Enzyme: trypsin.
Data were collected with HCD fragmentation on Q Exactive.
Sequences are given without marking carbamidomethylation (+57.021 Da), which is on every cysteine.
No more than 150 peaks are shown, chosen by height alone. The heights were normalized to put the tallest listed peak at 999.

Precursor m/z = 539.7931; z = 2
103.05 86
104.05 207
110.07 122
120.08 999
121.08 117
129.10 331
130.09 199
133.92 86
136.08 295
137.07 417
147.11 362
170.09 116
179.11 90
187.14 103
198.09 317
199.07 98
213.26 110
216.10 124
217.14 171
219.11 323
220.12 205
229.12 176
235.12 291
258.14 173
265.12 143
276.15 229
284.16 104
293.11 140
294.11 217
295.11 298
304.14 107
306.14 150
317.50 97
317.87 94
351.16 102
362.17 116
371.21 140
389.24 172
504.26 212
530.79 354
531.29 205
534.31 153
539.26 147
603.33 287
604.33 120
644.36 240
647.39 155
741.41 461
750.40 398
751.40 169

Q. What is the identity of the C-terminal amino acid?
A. That is lysine (K).

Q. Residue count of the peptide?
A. Length: 9 residues.

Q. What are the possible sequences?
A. QSIFVDLEK [near certain]

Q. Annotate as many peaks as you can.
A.
120.08	imm(F)
129.10	y1-H2O
130.09	y1-NH3
147.11	y1
198.09	b2-H2O
199.07	b2-NH3
216.10	b2
229.12	int DL
258.14	y2-H2O
276.15	y2
362.17	int FVD
389.24	y3
504.26	y4
530.79	parent-H2O++
531.29	parent-H2O++ isotope
603.33	y5
750.40	y6
751.40	y6 isotope

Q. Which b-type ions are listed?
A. b2.

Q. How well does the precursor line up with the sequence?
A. The calculated m/z comes out at 539.7926, for an error of +0.9 ppm.

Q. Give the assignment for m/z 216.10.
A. m/z 216.10 represents b2, namely the first 2 residues (QS), charge 1+.